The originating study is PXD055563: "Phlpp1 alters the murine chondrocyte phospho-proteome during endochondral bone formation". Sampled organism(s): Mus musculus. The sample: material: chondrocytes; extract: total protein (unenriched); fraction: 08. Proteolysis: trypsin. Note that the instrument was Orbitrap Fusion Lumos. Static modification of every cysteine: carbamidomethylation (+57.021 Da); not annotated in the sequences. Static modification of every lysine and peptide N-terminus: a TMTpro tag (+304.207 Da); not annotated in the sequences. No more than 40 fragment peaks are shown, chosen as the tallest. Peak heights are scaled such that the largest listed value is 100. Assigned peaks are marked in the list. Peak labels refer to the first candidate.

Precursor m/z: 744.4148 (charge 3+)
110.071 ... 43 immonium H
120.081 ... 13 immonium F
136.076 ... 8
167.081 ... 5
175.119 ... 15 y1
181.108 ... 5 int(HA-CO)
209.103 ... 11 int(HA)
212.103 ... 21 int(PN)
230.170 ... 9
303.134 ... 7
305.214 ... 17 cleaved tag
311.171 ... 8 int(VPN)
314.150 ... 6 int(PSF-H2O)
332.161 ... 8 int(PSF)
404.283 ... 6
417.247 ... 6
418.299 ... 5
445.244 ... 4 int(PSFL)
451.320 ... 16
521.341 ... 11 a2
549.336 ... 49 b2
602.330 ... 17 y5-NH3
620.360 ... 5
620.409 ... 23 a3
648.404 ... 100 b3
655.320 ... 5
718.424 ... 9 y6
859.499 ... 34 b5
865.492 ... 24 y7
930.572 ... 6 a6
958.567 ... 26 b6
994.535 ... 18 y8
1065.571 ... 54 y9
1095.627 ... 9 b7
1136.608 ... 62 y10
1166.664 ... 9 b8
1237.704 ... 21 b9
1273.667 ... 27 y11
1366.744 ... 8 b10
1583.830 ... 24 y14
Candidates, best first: {"PFVPNVHAAEFVPSFLR": "99%"}
Mods: only the fixed ones; Molecular formula: C101[13C]7H160N24[15N]2O25; Calculated monoisotopic mass: 2230.2223 Da; Error: +0.1 ppm; Share of listed intensity explained: 91%; Backbone bonds with an ion: 10 of 16; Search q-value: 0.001; From protein: Eukaryotic peptide chain release factor GTP-binding subunit ERF3A (Gspt1, Q8R050)